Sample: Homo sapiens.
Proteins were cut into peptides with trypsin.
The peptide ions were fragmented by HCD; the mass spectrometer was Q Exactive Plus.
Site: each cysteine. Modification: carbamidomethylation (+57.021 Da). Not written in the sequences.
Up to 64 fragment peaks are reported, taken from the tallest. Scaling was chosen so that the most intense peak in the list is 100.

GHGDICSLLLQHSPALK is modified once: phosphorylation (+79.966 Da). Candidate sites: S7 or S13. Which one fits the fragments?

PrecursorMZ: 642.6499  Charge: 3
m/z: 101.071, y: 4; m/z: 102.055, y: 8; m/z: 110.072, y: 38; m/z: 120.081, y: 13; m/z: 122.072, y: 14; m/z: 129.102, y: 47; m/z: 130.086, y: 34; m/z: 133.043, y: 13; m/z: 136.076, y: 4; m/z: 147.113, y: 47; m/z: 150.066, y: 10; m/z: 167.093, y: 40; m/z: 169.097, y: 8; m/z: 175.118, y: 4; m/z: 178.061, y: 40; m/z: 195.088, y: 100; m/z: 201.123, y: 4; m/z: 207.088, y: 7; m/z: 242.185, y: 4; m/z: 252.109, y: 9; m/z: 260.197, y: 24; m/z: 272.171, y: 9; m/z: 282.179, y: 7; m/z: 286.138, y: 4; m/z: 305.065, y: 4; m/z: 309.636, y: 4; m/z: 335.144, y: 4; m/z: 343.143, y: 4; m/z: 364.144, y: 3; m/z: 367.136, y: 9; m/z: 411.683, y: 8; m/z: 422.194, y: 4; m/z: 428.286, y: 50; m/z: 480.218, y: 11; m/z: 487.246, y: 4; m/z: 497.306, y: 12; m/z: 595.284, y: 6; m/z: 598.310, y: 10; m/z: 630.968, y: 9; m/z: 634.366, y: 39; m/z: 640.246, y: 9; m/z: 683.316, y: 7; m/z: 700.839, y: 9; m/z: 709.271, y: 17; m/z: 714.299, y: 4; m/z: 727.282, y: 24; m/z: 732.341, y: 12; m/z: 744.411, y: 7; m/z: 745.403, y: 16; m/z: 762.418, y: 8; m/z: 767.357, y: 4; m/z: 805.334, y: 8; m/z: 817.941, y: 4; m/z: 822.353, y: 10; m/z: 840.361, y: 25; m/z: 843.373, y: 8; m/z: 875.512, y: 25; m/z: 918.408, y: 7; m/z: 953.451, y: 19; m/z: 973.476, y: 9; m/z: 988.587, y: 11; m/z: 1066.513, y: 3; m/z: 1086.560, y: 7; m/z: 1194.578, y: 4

With the modification at S13, the peptide reads GHGDICSLLLQHS(ph)PALK. On the basis of b7 at 727.282, b8 at 840.361 and b9 at 953.451, the site that fits is S13, not S7.

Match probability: 0.99
Ion assignments:
195.088,b2
428.286,y4
147.113,y1
129.102,y1-18
167.093,a2
634.366,y6-98
110.072,H immonium
130.086,y1-17
840.361,b8
875.512,y8-98
260.197,y2
727.282,b7
953.451,b9
709.271,b7-18
133.043,C(cam) immonium
497.306,y5-98
732.341,y6
480.218,b5
988.587,y9-98
822.353,b8-18
973.476,y8
700.839,b13-98(2+)
367.136,b4
252.109,b3
640.246,b6
843.373,y7-17
411.683,b8-18(2+)
762.418,y7-98
169.097,internal-PA
1086.560,y9
282.179,internal-PAL
595.284,y5
201.123,internal-SL
101.071,Q immonium
305.065,internal-HS(ph)
487.246,y8(2+)
1194.578,b11
242.185,y2-18
422.194,y7-17(2+)
286.138,internal-GDI
364.144,b7(2+)